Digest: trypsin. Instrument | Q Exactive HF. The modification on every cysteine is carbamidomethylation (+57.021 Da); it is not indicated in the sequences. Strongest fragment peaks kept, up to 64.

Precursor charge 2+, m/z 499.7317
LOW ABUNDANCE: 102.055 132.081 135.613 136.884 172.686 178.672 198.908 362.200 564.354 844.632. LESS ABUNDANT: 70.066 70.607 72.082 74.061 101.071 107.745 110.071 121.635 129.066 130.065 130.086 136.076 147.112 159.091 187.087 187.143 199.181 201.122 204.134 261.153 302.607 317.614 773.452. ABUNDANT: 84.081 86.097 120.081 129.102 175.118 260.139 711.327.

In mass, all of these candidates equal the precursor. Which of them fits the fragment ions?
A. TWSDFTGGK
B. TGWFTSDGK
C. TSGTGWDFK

Choose A, TWSDFTGGK. b and y ions matched: 5 for A, 2 for B and 1 for C.

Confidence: 0.99
Identified fragments: 74.061: a1, 84.081: imm K-NH3, 120.081: imm F, 129.102: y1-H2O, 130.086: y1-NH3, 147.112: y1, 159.091: imm W, 204.134: y2, 260.139: a2, 261.153: y3, 362.200: y4, 711.327: y7